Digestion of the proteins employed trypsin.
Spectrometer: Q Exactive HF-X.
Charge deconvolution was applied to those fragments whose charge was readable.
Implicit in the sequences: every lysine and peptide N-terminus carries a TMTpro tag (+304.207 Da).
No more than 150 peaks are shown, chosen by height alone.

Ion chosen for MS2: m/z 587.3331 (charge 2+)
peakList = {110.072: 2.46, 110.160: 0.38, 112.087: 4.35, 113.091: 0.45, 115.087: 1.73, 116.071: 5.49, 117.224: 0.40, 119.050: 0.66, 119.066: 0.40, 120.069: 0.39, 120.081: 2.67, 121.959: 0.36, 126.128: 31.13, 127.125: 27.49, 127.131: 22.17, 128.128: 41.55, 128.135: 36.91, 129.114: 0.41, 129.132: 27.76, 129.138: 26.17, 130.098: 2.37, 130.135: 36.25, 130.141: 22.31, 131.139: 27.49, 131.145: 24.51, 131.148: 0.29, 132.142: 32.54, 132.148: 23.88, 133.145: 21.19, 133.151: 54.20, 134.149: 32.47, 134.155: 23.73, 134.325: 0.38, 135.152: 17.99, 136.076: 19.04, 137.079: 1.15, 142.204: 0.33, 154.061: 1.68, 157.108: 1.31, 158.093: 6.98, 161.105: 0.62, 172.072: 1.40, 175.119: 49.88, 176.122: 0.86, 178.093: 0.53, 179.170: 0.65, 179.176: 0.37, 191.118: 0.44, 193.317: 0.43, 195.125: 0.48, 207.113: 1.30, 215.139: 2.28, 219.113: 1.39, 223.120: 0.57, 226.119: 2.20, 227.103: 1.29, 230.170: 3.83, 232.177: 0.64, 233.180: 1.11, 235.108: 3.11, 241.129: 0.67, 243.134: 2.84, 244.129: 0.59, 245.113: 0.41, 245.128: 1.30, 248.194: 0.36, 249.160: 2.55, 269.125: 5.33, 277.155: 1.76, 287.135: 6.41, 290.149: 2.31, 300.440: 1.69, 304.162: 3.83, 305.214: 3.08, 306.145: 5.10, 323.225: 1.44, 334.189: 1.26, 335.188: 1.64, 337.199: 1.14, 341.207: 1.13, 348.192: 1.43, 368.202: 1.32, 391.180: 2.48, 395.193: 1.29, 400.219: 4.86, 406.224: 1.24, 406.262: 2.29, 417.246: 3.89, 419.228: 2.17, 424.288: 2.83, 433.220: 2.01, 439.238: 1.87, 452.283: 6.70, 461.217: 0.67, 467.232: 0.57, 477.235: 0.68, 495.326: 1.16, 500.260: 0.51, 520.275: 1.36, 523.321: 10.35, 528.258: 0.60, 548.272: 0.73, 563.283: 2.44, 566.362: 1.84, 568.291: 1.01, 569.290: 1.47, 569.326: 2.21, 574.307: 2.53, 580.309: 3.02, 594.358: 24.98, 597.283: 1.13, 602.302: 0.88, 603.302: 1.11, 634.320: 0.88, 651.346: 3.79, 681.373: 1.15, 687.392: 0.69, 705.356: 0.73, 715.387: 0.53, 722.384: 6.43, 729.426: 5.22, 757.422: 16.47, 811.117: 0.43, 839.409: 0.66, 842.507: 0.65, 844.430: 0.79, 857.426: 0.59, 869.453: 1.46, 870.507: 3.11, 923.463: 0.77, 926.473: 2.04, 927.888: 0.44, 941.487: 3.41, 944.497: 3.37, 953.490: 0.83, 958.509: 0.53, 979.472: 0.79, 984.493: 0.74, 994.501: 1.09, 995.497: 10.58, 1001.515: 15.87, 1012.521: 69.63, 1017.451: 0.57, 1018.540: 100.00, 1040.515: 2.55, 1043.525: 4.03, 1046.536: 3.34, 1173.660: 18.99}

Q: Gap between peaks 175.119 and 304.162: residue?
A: Between the peaks lies a gap of 129.043, matching glutamate (E), for which the residue mass is 129.043.

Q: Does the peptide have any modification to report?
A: Modifications to report: none.

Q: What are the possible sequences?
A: FAAYLER 99%

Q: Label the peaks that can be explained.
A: 175.119 (y1), 304.162 (y2), 417.246 (y3), 580.309 (y4), 651.346 (y5), 722.384 (y6), 452.283 (b1), 523.321 (b2), 594.358 (b3), 757.422 (b4), 870.507 (b5), 157.108 (y1-H2O), 158.093 (y1-NH3), 287.135 (y2-NH3), 400.219 (y3-NH3), 563.283 (y4-NH3), 634.320 (y5-NH3), 705.356 (y6-NH3), 424.288 (a1), 495.326 (a2), 566.362 (a3), 729.426 (a4), 842.507 (a5), 1173.660 (prec), 306.145 (int. AAY), 348.192 (int. AYL), 419.228 (int. AAYL), 477.235 (int. AYLE), 112.087 (Imm-R-NH3), 120.081 (Imm-F), 129.114 (Imm-R), 136.076 (Imm-Y), 305.214 (cleaved tag), 126.128 (reporter ion), 127.125 (reporter ion), 127.131 (reporter ion), 128.128 (reporter ion), 128.135 (reporter ion), 129.132 (reporter ion), 129.138 (reporter ion), 130.135 (reporter ion), 130.141 (reporter ion), 131.139 (reporter ion), 131.145 (reporter ion), 131.148 (reporter ion), 132.142 (reporter ion), 132.148 (reporter ion), 133.145 (reporter ion), 133.151 (reporter ion), 134.149 (reporter ion), 134.155 (reporter ion), 135.152 (reporter ion), 113.091 (Imm-R-NH3 isotope), 137.079 (Imm-Y isotope), 176.122 (y1 isotope)